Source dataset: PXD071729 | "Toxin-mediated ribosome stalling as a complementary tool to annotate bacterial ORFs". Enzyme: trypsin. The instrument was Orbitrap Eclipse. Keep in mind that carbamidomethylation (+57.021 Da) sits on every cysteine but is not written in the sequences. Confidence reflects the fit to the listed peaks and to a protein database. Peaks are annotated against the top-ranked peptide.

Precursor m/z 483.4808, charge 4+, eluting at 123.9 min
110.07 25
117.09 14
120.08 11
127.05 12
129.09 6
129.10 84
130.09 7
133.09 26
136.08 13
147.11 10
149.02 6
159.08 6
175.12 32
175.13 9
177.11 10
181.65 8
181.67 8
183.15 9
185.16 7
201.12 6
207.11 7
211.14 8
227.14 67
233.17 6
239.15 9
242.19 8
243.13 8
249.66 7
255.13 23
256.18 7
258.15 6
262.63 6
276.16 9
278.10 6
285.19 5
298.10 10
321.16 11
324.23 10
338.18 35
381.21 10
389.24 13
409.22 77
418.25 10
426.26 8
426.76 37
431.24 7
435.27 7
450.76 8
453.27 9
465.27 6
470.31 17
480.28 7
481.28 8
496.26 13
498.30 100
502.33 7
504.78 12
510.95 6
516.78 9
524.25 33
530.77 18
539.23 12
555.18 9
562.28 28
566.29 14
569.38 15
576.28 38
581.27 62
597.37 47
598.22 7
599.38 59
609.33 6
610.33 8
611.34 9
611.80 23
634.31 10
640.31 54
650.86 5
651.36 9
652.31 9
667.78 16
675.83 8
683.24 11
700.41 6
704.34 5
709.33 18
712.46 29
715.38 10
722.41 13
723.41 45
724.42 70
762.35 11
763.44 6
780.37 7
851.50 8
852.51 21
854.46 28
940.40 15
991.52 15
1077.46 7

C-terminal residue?
Arginine, symbol R.

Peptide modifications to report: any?
No modifications to list.

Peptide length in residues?
Number of residues: 17.

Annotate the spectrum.
175.12 (y1+), 338.18 (y2+), 409.22 (y3+), 524.25 (y4+), 262.63 (y4++), 581.27 (y5+), 652.31 (y6+), 709.33 (y7+), 780.37 (y8+), 940.40 (y9+), 1077.46 (y10+), 539.23 (y10++), 667.78 (y12++), 256.18 (b2+), 498.30 (b4+), 249.66 (b4++), 597.37 (b5+), 854.46 (b7+), 991.52 (b8+), 496.26 (b8++), 576.28 (b9++), 611.80 (b10++), 640.31 (b11++), 675.83 (b12++), 704.34 (b13++), 321.16 (y2-NH3+), 762.35 (y8-H2O+), 239.15 (b2-NH3+), 120.08 (b2-NH3++), 481.28 (b4-NH3+), 470.31 (a4+), 569.38 (a5+), 243.13 (internal-IE), 298.10 (internal-CH), 555.18 (internal-PCHC), 683.24 (internal-PCHCAG), 110.07 (H immonium), 136.08 (Y immonium)

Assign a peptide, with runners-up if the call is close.
#1 VRIEVPCHCAGAGDAYR (near certain, 99%)
Probably co-isolated: IKLEVSFK (2+, m/z 482.30): 147.11 (y1+), 242.19 (b2+), 381.21 (y3+), 480.28 (y4+), 609.33 (y5+), 722.41 (y6+)